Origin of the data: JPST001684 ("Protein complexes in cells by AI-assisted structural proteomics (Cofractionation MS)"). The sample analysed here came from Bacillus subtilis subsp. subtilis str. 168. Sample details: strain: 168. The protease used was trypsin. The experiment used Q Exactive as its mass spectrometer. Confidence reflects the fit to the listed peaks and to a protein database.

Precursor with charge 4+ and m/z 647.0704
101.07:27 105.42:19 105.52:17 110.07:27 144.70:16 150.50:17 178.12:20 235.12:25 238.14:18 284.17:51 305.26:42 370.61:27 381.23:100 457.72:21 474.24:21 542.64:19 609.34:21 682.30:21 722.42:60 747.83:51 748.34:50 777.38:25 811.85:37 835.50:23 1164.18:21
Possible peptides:
  RGMMTTVHSYTNDQQILDLPHK (prob. 90%)
Mods: none
Monoisotopic mass: 2584.2526 Da
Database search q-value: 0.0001
Organism: Bacillus subtilis
Residues whose order the peaks leave open: R1-V7, S9-D13, D18-L19, H21-K22
Explained peaks: 101.07 = Q immonium; 110.07 = H immonium; 235.12 = internal PH; 284.17 = y2; 381.23 = y3; 457.72 = b8^2; 609.34 = y5; 722.42 = y6; 747.83 = b13^2; 777.38 = b7; 811.85 = b14^2; 835.50 = y7